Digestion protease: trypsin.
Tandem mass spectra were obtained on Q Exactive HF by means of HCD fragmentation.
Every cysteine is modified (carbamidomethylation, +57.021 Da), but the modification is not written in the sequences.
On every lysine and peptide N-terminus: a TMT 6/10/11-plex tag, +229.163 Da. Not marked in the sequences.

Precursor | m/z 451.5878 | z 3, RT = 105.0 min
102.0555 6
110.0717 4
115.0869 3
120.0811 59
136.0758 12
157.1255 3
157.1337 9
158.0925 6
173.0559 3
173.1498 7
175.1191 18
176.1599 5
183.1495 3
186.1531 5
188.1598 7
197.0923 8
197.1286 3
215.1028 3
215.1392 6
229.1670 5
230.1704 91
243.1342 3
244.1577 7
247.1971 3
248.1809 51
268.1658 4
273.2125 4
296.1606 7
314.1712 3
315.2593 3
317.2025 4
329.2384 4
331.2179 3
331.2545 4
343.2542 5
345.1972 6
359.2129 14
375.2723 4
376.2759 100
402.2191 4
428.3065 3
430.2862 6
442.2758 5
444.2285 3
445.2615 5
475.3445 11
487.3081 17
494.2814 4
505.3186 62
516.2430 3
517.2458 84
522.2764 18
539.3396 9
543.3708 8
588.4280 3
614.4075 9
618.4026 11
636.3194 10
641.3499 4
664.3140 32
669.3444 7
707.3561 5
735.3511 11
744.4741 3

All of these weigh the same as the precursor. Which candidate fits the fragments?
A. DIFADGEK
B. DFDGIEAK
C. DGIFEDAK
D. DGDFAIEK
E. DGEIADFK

It's D: DGDFAIEK. Counting the matched b and y ions gives 3 for A, 3 for B, 3 for C, 8 for D and 3 for E.

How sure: secure
Annotation: y1 at 376.2759 | y2 at 505.3186 | y3 at 618.4026 | b1 at 345.1972 | b2 at 402.2191 | b3 at 517.2458 | b4 at 664.3140 | b5 at 735.3511 | y2-H2O at 487.3081 | y2-H2O²⁺ at 244.1577 | a1 at 317.2025 | a4 at 636.3194 | a5 at 707.3561 | int. GD at 173.0559 | int. IE-CO at 215.1392 | int. IE at 243.1342 | int. AIE-H2O at 296.1606 | int. AIE at 314.1712 | immonium E at 102.0555 | immonium F at 120.0811 | cleaved tag at 230.1704